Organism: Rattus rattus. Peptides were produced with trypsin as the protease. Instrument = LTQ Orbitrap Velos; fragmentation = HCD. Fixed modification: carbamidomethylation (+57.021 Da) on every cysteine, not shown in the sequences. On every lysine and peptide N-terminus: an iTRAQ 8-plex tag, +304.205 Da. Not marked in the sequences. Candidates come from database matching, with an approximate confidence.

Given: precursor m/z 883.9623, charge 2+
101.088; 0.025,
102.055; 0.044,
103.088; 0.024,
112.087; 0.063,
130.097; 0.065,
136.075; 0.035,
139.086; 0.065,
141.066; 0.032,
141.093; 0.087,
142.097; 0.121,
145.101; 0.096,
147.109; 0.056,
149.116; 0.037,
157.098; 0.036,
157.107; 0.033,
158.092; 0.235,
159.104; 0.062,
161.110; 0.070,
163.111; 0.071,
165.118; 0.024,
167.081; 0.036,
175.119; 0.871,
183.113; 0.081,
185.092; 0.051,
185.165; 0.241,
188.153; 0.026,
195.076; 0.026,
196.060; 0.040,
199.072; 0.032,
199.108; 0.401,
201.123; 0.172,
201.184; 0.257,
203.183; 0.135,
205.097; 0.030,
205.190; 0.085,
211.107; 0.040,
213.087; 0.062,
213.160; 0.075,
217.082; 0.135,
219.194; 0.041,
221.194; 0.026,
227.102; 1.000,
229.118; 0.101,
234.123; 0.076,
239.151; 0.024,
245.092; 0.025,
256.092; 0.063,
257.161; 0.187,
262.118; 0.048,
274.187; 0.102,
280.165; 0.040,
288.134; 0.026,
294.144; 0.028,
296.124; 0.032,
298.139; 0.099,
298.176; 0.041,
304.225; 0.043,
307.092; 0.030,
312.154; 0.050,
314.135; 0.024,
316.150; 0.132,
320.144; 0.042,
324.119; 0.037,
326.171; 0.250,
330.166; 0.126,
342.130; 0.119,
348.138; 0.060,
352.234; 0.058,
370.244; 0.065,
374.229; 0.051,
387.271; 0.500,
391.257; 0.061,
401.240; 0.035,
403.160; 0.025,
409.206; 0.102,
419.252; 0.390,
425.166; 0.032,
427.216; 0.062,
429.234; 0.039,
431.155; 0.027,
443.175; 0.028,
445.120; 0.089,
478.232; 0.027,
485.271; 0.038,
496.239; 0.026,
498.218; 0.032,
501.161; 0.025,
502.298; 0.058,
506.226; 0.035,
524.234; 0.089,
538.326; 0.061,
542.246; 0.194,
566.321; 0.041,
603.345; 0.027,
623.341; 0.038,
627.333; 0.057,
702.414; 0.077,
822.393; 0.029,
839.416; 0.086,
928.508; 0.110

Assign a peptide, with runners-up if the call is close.
NFGTDPEVTDLVR
Match probability: 99%
Other candidates: none

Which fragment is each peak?
- 175.119: y1 +R
- 274.187: y2 +V
- 387.271: y3 +L
- 502.298: y4 +D
- 603.345: y5 +T
- 702.414: y6 +V
- 928.508: y8 +PE
- 419.252: b1 +N
- 566.321: b2 +F
- 623.341: b3 +G
- 839.416: b5 +TD
- 157.107: y1-H2O
- 158.092: y1-NH3
- 257.161: y2-NH3
- 370.244: y3-NH3
- 485.271: y4-NH3
- 822.393: b5-NH3
- 391.257: a1
- 538.326: a2
- 296.124: int. TDP-H2O
- 298.139: int. VTD-H2O
- 312.154: int. EVT-H2O
- 314.135: int. TDP
- 316.150: int. VTD
- 324.119: int. DPE-H2O
- 326.171: int. PEV
- 330.166: int. EVT
- 342.130: int. DPE
- 427.216: int. PEVT
- 429.234: int. VTDL
- 443.175: int. TDPE
- 542.246: int. PEVTD
- 102.055: imm(E)
- 112.087: imm(R-NH3)